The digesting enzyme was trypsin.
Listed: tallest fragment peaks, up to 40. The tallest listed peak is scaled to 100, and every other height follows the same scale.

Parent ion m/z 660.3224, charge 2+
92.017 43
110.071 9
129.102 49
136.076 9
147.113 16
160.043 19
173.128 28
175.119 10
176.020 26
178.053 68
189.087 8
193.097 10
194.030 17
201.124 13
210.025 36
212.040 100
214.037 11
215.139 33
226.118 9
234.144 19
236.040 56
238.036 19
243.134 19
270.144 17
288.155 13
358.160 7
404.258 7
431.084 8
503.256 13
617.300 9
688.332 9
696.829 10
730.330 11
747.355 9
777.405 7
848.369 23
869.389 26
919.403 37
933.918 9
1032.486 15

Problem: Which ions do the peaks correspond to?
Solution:
- y1, 175.119
- y5, 503.256
- y6, 617.300
- y7, 688.332
- y8, 848.369
- y9, 919.403
- y10, 1032.486
- b2, 189.087
- b3, 288.155
- b3-H2O, 270.144

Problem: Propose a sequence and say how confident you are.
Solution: TSVLAC(cam)ANPSGSR
Conf.: 99%
Competing matches: none close

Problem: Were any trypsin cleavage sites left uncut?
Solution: No missed sites.

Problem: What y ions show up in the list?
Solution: y1, y5, y6, y7, y8, y9 and y10.

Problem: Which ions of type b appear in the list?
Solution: b2 and b3.

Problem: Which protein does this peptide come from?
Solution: DNA replication licensing factor MCM4 (MCM4, Q0WVF5), residues 586 to 598 (shared; other genes: 2).